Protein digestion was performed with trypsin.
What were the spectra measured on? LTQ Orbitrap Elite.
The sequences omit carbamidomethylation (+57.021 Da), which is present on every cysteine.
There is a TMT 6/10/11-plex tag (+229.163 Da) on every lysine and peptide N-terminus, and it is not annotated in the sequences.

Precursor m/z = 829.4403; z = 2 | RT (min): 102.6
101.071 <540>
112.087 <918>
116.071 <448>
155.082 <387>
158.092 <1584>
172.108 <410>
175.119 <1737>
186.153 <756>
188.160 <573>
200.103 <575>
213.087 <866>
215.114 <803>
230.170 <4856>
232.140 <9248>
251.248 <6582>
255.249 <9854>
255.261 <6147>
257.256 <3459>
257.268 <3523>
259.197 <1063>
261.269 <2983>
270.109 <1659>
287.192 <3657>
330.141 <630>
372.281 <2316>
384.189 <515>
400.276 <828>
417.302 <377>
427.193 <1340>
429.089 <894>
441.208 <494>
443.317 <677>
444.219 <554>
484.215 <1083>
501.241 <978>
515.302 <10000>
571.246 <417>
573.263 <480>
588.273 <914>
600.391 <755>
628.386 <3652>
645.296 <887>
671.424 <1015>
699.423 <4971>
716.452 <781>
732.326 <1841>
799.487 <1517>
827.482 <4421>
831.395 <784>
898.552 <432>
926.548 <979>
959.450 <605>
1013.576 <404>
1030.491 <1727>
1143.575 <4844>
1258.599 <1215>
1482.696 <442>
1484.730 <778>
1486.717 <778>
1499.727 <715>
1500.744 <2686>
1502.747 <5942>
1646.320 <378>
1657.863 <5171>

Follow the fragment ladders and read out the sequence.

Neutral mass 1656.866 Da (precursor m/z 829.4403, 2+).

y series (read from the C-terminus; start 19.018, water plus a proton):
y1 175.119: +156.101 = R
y2 232.140: +57.021 = G
y4 444.219: +212.079 = a gap that fits D + P (order open)
y5 501.241: +57.022 = G
y6 588.273: +87.032 = S
y7 645.296: +57.023 = G
y8 732.326: +87.030 = S
y9 831.395: +99.069 = V
y10 959.450: +128.055 = Q
y11 1030.491: +71.041 = A
y12 1143.575: +113.084 = L/I
y13 1258.599: +115.024 = D
Gap from the last y ion to MH+: 399.27 = a gap that fits A + V, or G + L/I, after taking off the terminal +229.16 (order open)

b series, reading in from the N-terminus, initial value a proton (1.007):
b1 287.192: +286.185 = G with the terminal +229.16
b2 400.276: +113.084 = L/I
b3 515.302: +115.026 = D
b4 628.386: +113.084 = L/I
b5 699.423: +71.037 = A
b6 827.482: +128.059 = Q
b7 926.548: +99.066 = V
b8 1013.576: +87.028 = S

Combined: GLDLAQVSGSG<gap 212.079>GR. These steps give only the mass of each gap. L = Leu or Ile.

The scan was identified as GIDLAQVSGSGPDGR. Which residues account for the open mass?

Gap 212.079 -> PD (212.080)
Whole peptide: calculated 1656.863 Da, measured 1656.866.

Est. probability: 0.99
Annotated peaks:
* 175.119 = y1
* 232.140 = y2
* 444.219 = y4
* 501.241 = y5
* 588.273 = y6
* 645.296 = y7
* 732.326 = y8
* 831.395 = y9
* 959.450 = y10
* 1030.491 = y11
* 1143.575 = y12
* 1258.599 = y13
* 287.192 = b1
* 400.276 = b2
* 515.302 = b3
* 628.386 = b4
* 699.423 = b5
* 827.482 = b6
* 926.548 = b7
* 1013.576 = b8
* 158.092 = y1-NH3
* 215.114 = y2-NH3
* 330.141 = y3-NH3
* 427.193 = y4-NH3
* 484.215 = y5-NH3
* 571.246 = y6-NH3
* 259.197 = a1
* 372.281 = a2
* 600.391 = a4
* 671.424 = a5
* 799.487 = a6
* 898.552 = a7
* 1657.863 = p
* 155.082 = internal-GP
* 172.108 = internal-AQ-CO
* 200.103 = internal-AQ
* 213.087 = internal-PD
* 270.109 = internal-GPD
* 101.071 = Q immonium
* 112.087 = R-NH3 immonium
* 230.170 = intact tag